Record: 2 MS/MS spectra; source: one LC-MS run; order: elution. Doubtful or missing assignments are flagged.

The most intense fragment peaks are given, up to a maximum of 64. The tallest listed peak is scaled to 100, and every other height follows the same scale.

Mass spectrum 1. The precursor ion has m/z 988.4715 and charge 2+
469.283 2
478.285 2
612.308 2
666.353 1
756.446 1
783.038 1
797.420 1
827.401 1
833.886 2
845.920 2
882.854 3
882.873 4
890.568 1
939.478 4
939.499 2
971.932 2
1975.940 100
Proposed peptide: ASQPDLVDT(+79.97)PTSSKPQPK (prob. 0.15) or ASQPDLVDTPTS(+79.97)SKPQPK (prob. 0.15) or ASQPDLVDTPTSS(+79.97)KPQPK (prob. 0.15) or ASQPDLVDTPT(+79.97)SSKPQPK (prob. 0.05) or anything else (prob. 0.50)
The doubt is over which residue is modified.
Annotated peaks for the leading candidate:
469.283 2 y4+
478.285 2 none
612.308 2 b6+
666.353 1 none
756.446 1 none
783.038 1 none
797.420 1 none
827.401 1 none
833.886 2 none
845.920 2 none
882.854 3 none
882.873 4 none
890.568 1 none
939.478 4 p-H3PO4++
939.499 2 none
971.932 2 none
1975.940 100 p+

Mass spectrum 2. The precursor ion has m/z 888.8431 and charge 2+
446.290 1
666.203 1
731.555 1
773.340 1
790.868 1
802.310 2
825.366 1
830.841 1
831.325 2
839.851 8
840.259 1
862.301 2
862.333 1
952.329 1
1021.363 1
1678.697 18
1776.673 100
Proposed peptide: S(+79.97)SGHSSSELS(+79.97)PDAVEK (prob. 0.20) or SSGHS(+79.97)SSELS(+79.97)PDAVEK (prob. 0.10) or SS(+79.97)GHSSSELS(+79.97)PDAVEK (prob. 0.10) or SSGHSSS(+79.97)ELS(+79.97)PDAVEK (prob. 0.05) or anything else (prob. 0.55)
The doubt is over which residue is modified.
Annotated peaks for the leading candidate:
446.290 1 none
666.203 1 b12++
731.555 1 none
773.340 1 none
790.868 1 none
802.310 2 none
825.366 1 none
830.841 1 none
831.325 2 none
839.851 8 p-H3PO4++
840.259 1 none
862.301 2 none
862.333 1 none
952.329 1 b9+
1021.363 1 b10-H3PO4+
1678.697 18 none
1776.673 100 p+

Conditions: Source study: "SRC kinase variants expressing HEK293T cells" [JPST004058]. Biological source: Homo sapiens. The sample: strain: HEK293T; material: cell lysate; extract: TiO2 phosphopeptide enrichment; genotype: GFP only (control). Protein digestion was performed with trypsin.